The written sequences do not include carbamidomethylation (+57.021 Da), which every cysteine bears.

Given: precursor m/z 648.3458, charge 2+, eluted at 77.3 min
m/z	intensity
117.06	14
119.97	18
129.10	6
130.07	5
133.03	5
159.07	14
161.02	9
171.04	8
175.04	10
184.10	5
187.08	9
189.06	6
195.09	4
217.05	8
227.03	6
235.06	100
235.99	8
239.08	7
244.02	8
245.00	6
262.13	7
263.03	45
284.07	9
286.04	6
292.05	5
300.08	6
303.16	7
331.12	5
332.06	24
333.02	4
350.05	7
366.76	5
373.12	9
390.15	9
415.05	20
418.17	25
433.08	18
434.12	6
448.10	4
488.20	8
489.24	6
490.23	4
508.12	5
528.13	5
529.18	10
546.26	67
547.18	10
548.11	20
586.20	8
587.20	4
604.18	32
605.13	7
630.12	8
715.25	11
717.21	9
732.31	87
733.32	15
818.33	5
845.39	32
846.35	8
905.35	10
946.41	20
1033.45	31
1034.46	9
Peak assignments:
303.16,y2
390.15,y3
489.24,y4
546.26,y5
732.31,y6
366.76,y6++
845.39,y7
946.41,y8
1033.45,y9
263.03,b2
350.05,b3
129.10,y1-H2O
286.04,y2-NH3
373.12,y3-NH3
528.13,y5-H2O
529.18,y5-NH3
715.25,y6-NH3
332.06,b3-H2O
433.08,b4-H2O
235.06,a2
119.97,imm(F)
159.07,imm(W)
733.32,y6 isotope
846.35,y7 isotope
1034.46,y9 isotope
Interpretation: N[Deamidated]FSTLWGVSRK - 95%
Modified residues: deamidation on N1; Formula: C59H90N16O17; Share of listed intensity explained: 62%; Bond coverage: 8 of 10; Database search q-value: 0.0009; Protein match: Putative major head protein (ORF122, F1D1E5); Protein positions: 158-168; Stretches of unproven order: N1-F2, R10-K11

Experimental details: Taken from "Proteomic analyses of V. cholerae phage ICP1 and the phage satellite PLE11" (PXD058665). The study covers Vibrio cholerae O1 biovar El Tor str. N16961 and Vibrio phage ICP1_2006_E. Sample conditions: strain: ICP1_2006_Dha_E deltaCRISPR deltacas2-3; material: purified ICP1 virions; genotype: PLE-negative host; treatment: infection with ICP1_2006_Dha_E deltaCRISPR deltacas2-3 at MOI 2.5. The digestion used trypsin. Mass spectrometer Orbitrap Fusion Lumos, fragmentation HCD. Fragment masses are of low resolution, good to about 0.5 m/z.